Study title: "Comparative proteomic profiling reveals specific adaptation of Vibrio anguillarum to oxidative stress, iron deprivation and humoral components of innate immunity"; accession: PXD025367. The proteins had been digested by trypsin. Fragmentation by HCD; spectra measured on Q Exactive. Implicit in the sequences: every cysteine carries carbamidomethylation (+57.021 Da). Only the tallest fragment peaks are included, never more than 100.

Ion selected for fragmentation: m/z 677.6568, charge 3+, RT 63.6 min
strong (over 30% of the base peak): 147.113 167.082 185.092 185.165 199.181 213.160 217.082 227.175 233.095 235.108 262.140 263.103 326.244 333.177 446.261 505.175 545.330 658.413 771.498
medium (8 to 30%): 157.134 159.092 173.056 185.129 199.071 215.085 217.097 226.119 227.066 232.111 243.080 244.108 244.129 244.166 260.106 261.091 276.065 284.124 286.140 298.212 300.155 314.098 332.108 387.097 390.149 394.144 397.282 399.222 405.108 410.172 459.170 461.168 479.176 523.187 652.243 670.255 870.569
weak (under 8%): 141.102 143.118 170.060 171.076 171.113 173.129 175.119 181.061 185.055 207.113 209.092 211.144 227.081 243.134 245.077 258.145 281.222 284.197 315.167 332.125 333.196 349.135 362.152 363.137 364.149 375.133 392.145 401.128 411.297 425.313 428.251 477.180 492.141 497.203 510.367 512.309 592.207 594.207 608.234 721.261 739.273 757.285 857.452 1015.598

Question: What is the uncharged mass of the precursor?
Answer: Result 2029.949 Da; calc: (m/z − 1.00728) × 3.

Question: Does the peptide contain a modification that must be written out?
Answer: Negative.

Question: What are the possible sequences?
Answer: EMFDFSEDCVLLVLADK [99%]

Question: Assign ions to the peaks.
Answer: 147.113 -> y(1)+; 157.134 -> int(LA-CO); 185.129 -> int(LA); 185.165 -> int(VL-CO); 199.071 -> int(SE-H2O); 199.181 -> int(LL-CO); 207.113 -> int(FS-CO); 213.160 -> int(VL); 217.082 -> int(SE); 217.097 -> int(FS-H2O); 227.066 -> int(ED-H2O); 227.175 -> int(LL); 232.111 -> int(CV-CO); 233.095 -> a(2)+; 235.108 -> int(FS); 243.080 -> b(2)-H2O+; 244.129 -> y(2)-H2O+; 245.077 -> int(ED); 260.106 -> int(CV); 261.091 -> b(2)+; 262.140 -> y(2)+; 263.103 -> int(FD); 276.065 -> int(DC); 284.197 -> int(VLA); 300.155 -> int(LAD); 314.098 -> int(SED-H2O); 315.167 -> y(3)-H2O+; 326.244 -> int(VLL); 332.108 -> int(SED); 333.177 -> y(3)+; 364.149 -> int(FSE); 375.133 -> int(DCV); 387.097 -> int(EDC-H2O); 390.149 -> b(3)-H2O+; 394.144 -> int(MFD); 397.282 -> int(LVLA); 399.222 -> int(VLAD); 405.108 -> int(EDC); 410.172 -> int(FDF); 425.313 -> int(VLLV); 428.251 -> y(4)-H2O+; 446.261 -> y(4)+; 479.176 -> int(DFSE); 492.141 -> int(SEDC); 497.203 -> int(FDFS); 505.175 -> b(4)-H2O+; 523.187 -> b(4)+; 545.330 -> y(5)+; 652.243 -> b(5)-H2O+; 658.413 -> y(6)+; 670.255 -> b(5)+; 739.273 -> b(6)-H2O+; 757.285 -> b(6)+; 771.498 -> y(7)+; 870.569 -> y(8)+

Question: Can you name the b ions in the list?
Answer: b2, b4, b5 and b6.